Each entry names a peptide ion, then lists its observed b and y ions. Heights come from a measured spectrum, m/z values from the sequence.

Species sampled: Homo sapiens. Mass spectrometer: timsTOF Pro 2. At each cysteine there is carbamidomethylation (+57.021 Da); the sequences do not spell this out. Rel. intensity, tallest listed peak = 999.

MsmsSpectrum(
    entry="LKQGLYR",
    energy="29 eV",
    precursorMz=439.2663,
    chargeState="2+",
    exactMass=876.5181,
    ms2=[(338.18,192,"y2"),(370.24,224,"b3"),(451.27,32,"y3"),(508.29,715,"y4"),(636.35,999,"y5"),(764.44,296,"y6")]
)

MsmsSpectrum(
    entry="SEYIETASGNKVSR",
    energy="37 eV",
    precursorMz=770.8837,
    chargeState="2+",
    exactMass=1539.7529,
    ms2=[(380.15,999,"b3"),(493.23,559,"b4"),(660.38,619,"y6"),(919.50,440,"y9"),(1048.54,879,"y10"),(1161.62,220,"y11"),(1279.62,879,"b12")]
)

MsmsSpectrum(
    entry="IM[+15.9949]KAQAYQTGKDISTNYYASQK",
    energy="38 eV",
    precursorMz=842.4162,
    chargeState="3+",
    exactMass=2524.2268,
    ms2=[(362.20,558,"y3"),(588.32,999,"b5"),(596.30,558,"y5"),(659.35,543,"b6"),(737.86,485,"y13^2"),(759.37,646,"y6"),(776.40,514,"b14^2"),(826.92,808,"b15^2"),(873.41,646,"y7"),(969.47,529,"y17^2"),(974.46,573,"y8"),(1033.49,162,"y18^2"),(1061.49,338,"y9"),(1069.01,529,"y19^2"),(1133.06,397,"y20^2")]
)

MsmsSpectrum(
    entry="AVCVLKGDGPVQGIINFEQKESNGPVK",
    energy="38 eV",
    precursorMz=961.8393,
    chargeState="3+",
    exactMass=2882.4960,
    ms2=[(430.21,555,"b4"),(543.30,300,"b5"),(688.84,455,"y12^2"),(745.39,910,"y13^2"),(884.97,488,"b17^2"),(894.47,999,"y16^2"),(1021.04,433,"y19^2"),(1078.55,244,"y20^2"),(1107.06,311,"y21^2"),(1171.11,611,"y22^2"),(1394.75,366,"b14"),(1489.76,710,"y13"),(1507.83,289,"b15")]
)

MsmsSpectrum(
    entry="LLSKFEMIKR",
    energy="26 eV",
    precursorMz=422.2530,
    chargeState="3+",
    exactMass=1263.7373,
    ms2=[(303.21,229,"y2"),(412.23,834,"y6^2"),(416.30,330,"y3"),(476.28,247,"y7^2"),(519.79,715,"y8^2"),(547.34,697,"y4"),(576.33,641,"y9^2"),(676.38,440,"y5"),(823.45,999,"y6")]
)